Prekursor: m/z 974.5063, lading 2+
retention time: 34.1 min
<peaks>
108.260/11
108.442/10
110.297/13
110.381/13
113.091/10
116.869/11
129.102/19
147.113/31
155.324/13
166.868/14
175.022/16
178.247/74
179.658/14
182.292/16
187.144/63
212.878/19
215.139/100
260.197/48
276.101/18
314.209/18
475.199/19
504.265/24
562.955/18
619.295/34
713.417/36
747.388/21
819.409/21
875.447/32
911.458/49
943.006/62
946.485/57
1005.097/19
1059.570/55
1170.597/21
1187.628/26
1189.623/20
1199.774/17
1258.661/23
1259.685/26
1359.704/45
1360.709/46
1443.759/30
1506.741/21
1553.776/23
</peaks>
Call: TLVQM(ox)TAQLAQKDN(deam)ELK
Estimated confidence: 0.95
Chemical formula: C82H142N22O30S
Calculated monoisotopic mass: 1946.9983 Da
Error: -0.1 ppm
Fragment matches:
m/z 215.139: b2
m/z 187.144: a2
m/z 946.485: y8
m/z 1059.570: y9
m/z 260.197: y2
m/z 1360.709: y12 isotope
m/z 1359.704: y12
m/z 619.295: y5
m/z 875.447: y7
m/z 147.113: y1
m/z 1187.628: y10
m/z 504.265: y4
m/z 1258.661: y11
m/z 1170.597: y10-NH3
m/z 1506.741: y13
m/z 747.388: y6
m/z 129.102: y1-H2O
m/z 276.101: int. QM(ox)
m/z 314.209: b3

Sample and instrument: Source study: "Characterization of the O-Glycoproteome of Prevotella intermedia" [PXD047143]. Material from Prevotella intermedia ATCC 25611 = DSM 20706 was analysed. Conditions of this sample: strain: ATCC 25611. Proteolysis was carried out with trypsin. Acquisition instrument: Orbitrap Fusion Lumos.